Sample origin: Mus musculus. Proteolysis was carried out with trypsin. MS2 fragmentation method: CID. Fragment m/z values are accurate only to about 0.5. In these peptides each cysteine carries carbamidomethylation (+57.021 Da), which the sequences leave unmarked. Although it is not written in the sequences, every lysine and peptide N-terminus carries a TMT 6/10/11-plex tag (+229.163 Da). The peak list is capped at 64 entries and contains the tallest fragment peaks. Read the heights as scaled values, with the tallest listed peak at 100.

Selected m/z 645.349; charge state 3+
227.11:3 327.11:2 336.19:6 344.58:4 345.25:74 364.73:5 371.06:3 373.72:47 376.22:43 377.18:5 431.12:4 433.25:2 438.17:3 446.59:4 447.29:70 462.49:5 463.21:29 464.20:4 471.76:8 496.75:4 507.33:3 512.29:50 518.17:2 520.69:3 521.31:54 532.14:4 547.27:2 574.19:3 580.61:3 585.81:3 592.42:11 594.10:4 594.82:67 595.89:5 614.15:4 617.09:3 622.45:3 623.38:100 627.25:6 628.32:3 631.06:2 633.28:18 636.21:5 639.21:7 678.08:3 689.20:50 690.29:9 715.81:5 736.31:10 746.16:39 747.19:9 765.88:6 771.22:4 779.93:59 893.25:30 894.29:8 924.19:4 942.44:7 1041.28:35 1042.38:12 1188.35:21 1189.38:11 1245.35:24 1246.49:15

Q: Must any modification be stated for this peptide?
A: No, none.

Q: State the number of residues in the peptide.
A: Length: 13 residues.

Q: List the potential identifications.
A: TFTFDTVFGPESK (near certain)

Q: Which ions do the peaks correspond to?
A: [(376.22, "y1"), (463.21, "y2"), (689.20, "y4"), (345.25, "y4++"), (746.16, "y5"), (373.72, "y5++"), (893.25, "y6"), (447.29, "y6++"), (496.75, "y7++"), (547.27, "y8++"), (678.08, "y10++"), (471.76, "b6++"), (1041.28, "b7"), (521.31, "b7++"), (1188.35, "b8"), (594.82, "b8++"), (1245.35, "b9"), (623.38, "b9++"), (736.31, "b11++"), (779.93, "b12++"), (574.19, "y3-H2O"), (462.49, "b6-H2O++"), (512.29, "b7-H2O++"), (614.15, "b9-H2O++"), (377.18, "y1 isotope"), (464.20, "y2 isotope"), (690.29, "y4 isotope"), (747.19, "y5 isotope"), (894.29, "y6 isotope"), (1042.38, "b7 isotope"), (1189.38, "b8 isotope"), (1246.49, "b9 isotope")]

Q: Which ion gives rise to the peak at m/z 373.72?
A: mz=373.72; ion=y5++; description=the last 5 residues (GPESK), charge 2+